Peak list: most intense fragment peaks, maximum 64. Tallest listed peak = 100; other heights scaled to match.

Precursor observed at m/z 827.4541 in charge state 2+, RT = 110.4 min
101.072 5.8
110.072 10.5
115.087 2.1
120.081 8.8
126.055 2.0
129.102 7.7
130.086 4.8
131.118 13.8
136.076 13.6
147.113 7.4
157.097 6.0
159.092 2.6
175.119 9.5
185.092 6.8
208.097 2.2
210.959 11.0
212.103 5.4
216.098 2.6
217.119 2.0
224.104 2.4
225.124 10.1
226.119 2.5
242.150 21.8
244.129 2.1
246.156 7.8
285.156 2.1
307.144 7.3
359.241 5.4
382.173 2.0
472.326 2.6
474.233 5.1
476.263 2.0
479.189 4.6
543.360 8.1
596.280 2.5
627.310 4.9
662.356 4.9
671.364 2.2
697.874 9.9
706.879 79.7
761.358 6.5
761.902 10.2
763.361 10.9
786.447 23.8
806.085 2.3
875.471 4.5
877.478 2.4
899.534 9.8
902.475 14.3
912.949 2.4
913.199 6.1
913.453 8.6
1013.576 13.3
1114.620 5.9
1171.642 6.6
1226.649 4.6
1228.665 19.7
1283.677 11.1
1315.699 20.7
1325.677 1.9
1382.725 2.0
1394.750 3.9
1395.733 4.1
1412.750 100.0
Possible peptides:
* IQPSGGTNINEALLRA (confidence 0.99)
Calculated mass: 1652.8846 Da; Explained intensity: 63%; Backbone bonds with an ion: 12 of 15; From protein: Inter-alpha-trypsin inhibitor heavy chain H2 (ITIH2, P19823); Taxon: Homo sapiens; Observed mass: 1652.894 Da
Identified fragments: 1412.750 is y14, 706.879 is y14^2+, 786.447 is y7, 242.150 is b2, 1315.699 is y13, 1228.665 is y12, 1013.576 is y9, 761.902 is y15-H2O^2+, 225.124 is b2-NH3, 697.874 is y14-H2O^2+, 899.534 is y8, 543.360 is y5, 246.156 is y2, 185.092 is int(PS), 1171.642 is y11, 157.097 is int(PS-CO), 1114.620 is y10, 101.072 is imm. Q, 359.241 is y3, 1395.733 is y14-NH3, 1394.750 is y14-H2O, 216.098 is int(TN), 472.326 is y4, 226.119 is int(QP)

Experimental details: The analysed material came from Homo sapiens. Recorded for this sample: material: stimulated saliva; extract: LysC and trypsin digest; method: nano-LC C18 reversed phase, Q Exactive HF, top12 DDA HCD. MS2 fragmentation method: HCD.